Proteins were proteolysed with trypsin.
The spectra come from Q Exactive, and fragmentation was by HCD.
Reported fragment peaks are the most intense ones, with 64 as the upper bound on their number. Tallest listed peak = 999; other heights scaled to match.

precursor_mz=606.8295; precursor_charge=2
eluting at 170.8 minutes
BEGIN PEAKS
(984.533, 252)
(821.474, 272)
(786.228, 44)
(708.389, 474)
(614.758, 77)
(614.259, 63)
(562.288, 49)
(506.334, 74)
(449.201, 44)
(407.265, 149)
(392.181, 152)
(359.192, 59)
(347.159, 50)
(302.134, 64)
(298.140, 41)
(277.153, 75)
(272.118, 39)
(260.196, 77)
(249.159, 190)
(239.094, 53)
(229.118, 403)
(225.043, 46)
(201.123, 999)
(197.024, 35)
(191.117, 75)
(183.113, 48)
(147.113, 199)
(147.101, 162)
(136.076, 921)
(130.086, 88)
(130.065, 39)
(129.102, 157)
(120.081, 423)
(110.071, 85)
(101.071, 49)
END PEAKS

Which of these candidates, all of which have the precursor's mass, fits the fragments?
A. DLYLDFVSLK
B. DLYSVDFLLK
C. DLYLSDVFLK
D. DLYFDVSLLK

Answer: C
b and y ions matched in the spectrum: 7 for A, 6 for B, 9 for C and 6 for D.

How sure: 99%
Peak assignments: immonium F 120.08; y1-H2O 129.10; y1-NH3 130.09; immonium Y 136.08; y1 147.11; a2 201.12; b2 229.12; int. LY-CO 249.16; y2 260.20; int. LY 277.15; int. SDV 302.13; b3 392.18; y3 407.27; int. SDVF 449.20; y4 506.33; y6 708.39; y7 821.47; y8 984.53